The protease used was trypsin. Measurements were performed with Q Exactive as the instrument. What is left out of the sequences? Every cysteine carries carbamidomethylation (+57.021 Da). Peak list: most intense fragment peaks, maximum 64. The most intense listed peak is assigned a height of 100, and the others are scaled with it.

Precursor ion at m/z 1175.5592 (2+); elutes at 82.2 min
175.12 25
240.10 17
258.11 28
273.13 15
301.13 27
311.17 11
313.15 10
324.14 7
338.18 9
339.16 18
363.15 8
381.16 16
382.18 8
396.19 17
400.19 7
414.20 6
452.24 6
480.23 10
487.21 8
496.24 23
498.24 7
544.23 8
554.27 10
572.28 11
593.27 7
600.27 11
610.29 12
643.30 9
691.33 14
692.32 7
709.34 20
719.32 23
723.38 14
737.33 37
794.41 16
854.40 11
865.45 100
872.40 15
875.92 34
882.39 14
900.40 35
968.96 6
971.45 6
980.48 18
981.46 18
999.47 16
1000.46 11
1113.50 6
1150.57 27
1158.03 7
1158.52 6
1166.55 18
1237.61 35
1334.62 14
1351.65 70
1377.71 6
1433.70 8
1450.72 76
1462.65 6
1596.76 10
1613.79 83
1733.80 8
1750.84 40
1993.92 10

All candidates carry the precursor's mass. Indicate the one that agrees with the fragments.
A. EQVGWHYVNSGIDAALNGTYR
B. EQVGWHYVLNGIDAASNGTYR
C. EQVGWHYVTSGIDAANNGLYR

Candidate A. b and y ion matches: 24 for A, 17 for B and 15 for C.

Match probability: 99%
Peak assignments: 865.45 y8+ | 1613.79 y15+ | 1450.72 y14+ | 1351.65 y13+ | 1750.84 y16+ | 737.33 b6+ | 1237.61 y12+ | 900.40 b7+ | 875.92 y16++ | 258.11 b2+ | 301.13 int(HY) | 1150.57 y11+ | 175.12 y1+ | 719.32 b6-H2O+ | 496.24 y4+ | 709.34 a6+ | 980.48 y9+ | 1166.55 prec-H2O++ | 339.16 b3-H2O+ | 981.46 b8-H2O+ | 240.10 b2-H2O+ | 396.19 b4-H2O+ | 794.41 y7+ | 999.47 b8+ | 381.16 int(GWH) | 872.40 a7+ | 273.13 int(HY-CO) | 723.38 y6+ | 1334.62 y13-NH3+ | 882.39 b7-H2O+ | 610.29 y5+ | 600.27 b5+ | 572.28 a5+ | 480.23 int(VGWH) | 1993.92 y18+ | 1596.76 y15-NH3+ | 338.18 y2+ | 1433.70 y14-NH3+ | 544.23 int(GWHY) | 1733.80 y16-NH3+ | 593.27 y5-NH3+ | 324.14 int(WH) | 400.19 int(HYV) | 1113.50 b9+ | 414.20 b4+ | 968.96 y17++